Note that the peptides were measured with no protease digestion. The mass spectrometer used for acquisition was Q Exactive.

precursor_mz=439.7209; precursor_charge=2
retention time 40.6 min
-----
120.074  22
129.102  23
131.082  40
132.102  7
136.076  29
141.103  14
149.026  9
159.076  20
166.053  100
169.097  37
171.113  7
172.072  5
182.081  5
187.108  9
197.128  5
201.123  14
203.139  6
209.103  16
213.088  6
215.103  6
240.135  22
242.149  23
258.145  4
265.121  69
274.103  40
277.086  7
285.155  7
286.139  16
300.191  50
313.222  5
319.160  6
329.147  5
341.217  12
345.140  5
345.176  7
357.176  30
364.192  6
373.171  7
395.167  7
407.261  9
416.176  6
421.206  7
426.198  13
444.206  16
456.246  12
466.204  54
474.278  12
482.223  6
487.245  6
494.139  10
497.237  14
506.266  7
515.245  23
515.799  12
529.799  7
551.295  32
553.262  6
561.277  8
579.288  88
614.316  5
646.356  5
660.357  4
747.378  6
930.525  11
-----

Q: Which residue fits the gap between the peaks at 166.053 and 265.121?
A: The gap comes to 99.068. The residue that fits is valine (V), residue mass 99.068.

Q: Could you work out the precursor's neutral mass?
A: 877.427 Da, which is the difference m/z − 1.00728 multiplied by 2.

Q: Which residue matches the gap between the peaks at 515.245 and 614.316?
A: The observed gap, 99.071, agrees with the residue mass of valine (V), 99.068.

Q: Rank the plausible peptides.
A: SADVAAVVM(ox) (high, 99%)

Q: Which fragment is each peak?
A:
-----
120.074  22 ?
129.102  23 ?
131.082  40 a2
132.102  7 ?
136.076  29 ?
141.103  14 ?
149.026  9 ?
159.076  20 b2
166.053  100 y1
169.097  37 ?
171.113  7 ?
172.072  5 ?
182.081  5 ?
187.108  9 ?
197.128  5 ?
201.123  14 y2-CH4SO
203.139  6 ?
209.103  16 ?
213.088  6 ?
215.103  6 ?
240.135  22 ?
242.149  23 VAA internal
258.145  4 ?
265.121  69 y2
274.103  40 b3
277.086  7 ?
285.155  7 ?
286.139  16 ADV internal
300.191  50 y3-CH4SO
313.222  5 ?
319.160  6 ?
329.147  5 ?
341.217  12 VAAV internal
345.140  5 ?
345.176  7 a4
357.176  30 ADVA internal
364.192  6 y3
373.171  7 b4
395.167  7 ?
407.261  9 ?
416.176  6 ?
421.206  7 ?
426.198  13 b5-H2O
444.206  16 b5
456.246  12 ?
466.204  54 ?
474.278  12 ?
482.223  6 ?
487.245  6 ?
494.139  10 ?
497.237  14 b6-H2O
506.266  7 y5
515.245  23 b6
515.799  12 ?
529.799  7 ?
551.295  32 ?
553.262  6 ?
561.277  8 ?
579.288  88 ?
614.316  5 b7
646.356  5 ?
660.357  4 ?
747.378  6 ?
930.525  11 ?
-----

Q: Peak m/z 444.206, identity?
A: Peak m/z 444.206 -> b5: the first 5 residues (SADVA), charge 1+.